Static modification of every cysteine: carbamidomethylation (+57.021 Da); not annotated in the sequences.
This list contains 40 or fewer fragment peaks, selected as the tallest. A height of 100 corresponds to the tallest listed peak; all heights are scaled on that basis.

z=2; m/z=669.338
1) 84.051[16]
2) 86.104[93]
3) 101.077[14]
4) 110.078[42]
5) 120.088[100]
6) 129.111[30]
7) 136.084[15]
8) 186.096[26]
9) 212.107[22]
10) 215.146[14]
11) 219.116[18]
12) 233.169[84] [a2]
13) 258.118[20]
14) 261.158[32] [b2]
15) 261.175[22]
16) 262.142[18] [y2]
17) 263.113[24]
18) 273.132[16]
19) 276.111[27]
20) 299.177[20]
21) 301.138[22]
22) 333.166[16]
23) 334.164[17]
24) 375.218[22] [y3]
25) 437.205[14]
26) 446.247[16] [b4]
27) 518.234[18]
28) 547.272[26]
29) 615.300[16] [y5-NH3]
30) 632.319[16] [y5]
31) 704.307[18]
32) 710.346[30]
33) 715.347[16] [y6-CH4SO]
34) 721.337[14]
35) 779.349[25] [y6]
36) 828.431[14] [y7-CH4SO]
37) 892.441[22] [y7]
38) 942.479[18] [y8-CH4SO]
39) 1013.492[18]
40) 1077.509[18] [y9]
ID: IFANIM[Oxidation]QEIDK
Est. probability: 0.99
Elemental formula: C59H96N14O19S; Neutral mass: 1336.661 Da; Residues the ladder does not order: I1-F2, A3-N4, Q7-E8, D10-K11

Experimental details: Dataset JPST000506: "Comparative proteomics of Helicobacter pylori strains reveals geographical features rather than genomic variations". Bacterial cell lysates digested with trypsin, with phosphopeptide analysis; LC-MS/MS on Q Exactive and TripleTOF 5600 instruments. Recorded for this sample: organism: Helicobacter pylori. Enzyme: trypsin.